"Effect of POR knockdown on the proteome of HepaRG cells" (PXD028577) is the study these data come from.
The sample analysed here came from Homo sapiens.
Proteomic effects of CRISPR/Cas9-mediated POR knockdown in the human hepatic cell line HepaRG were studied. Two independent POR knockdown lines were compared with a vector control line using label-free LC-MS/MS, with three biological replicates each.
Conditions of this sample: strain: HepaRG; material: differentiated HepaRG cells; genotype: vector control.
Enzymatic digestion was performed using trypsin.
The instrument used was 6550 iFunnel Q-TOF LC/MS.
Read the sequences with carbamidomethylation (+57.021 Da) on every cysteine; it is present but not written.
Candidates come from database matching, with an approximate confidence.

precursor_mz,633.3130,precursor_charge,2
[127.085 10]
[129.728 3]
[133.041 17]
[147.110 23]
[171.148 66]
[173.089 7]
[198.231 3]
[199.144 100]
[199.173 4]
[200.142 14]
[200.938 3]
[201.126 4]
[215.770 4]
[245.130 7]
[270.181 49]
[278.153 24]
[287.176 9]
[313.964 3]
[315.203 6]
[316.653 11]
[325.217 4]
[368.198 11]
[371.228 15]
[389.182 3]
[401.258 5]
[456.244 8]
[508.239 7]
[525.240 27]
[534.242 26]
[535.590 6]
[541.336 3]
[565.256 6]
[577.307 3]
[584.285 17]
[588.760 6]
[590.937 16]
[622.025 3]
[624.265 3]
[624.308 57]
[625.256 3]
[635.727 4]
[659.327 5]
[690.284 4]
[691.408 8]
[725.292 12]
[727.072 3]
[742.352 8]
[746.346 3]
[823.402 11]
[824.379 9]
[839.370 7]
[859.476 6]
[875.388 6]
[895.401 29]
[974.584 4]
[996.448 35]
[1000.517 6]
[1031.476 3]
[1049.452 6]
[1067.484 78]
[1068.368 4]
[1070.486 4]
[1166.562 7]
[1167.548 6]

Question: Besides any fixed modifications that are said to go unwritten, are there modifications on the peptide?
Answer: None.

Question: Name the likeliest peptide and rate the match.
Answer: VVATGLCGTEMK [0.99]

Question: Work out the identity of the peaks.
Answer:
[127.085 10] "?"
[129.728 3] "?"
[133.041 17] "imm(C(cam))"
[147.110 23] "y1"
[171.148 66] "a2"
[173.089 7] "?"
[198.231 3] "?"
[199.144 100] "b2"
[199.173 4] "?"
[200.142 14] "?"
[200.938 3] "?"
[201.126 4] "?"
[215.770 4] "?"
[245.130 7] "?"
[270.181 49] "b3"
[278.153 24] "y2"
[287.176 9] "?"
[313.964 3] "?"
[315.203 6] "?"
[316.653 11] "?"
[325.217 4] "?"
[368.198 11] "?"
[371.228 15] "b4"
[389.182 3] "y3-H2O"
[401.258 5] "?"
[456.244 8] "?"
[508.239 7] "y4"
[525.240 27] "y10-H2O^2"
[534.242 26] "y10^2"
[535.590 6] "?"
[541.336 3] "b6"
[565.256 6] "y5"
[577.307 3] "?"
[584.285 17] "?"
[588.760 6] "?"
[590.937 16] "?"
[622.025 3] "?"
[624.265 3] "?"
[624.308 57] "prec-H2O^2"
[625.256 3] "?"
[635.727 4] "?"
[659.327 5] "?"
[690.284 4] "?"
[691.408 8] "?"
[725.292 12] "y6"
[727.072 3] "?"
[742.352 8] "?"
[746.346 3] "?"
[823.402 11] "?"
[824.379 9] "?"
[839.370 7] "?"
[859.476 6] "?"
[875.388 6] "?"
[895.401 29] "y8"
[974.584 4] "?"
[996.448 35] "y9"
[1000.517 6] "?"
[1031.476 3] "?"
[1049.452 6] "?"
[1067.484 78] "y10"
[1068.368 4] "?"
[1070.486 4] "?"
[1166.562 7] "y11"
[1167.548 6] "?"

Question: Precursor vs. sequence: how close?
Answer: Theoretical m/z = 633.3150, thus error = -3.2 ppm.

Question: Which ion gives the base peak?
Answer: What appears at m/z 199.144 is b2, namely the first 2 residues (VV), charge 1+.

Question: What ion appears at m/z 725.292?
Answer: m/z 725.292 corresponds to y6, i.e. the last 6 residues (CGTEMK), charge 1+.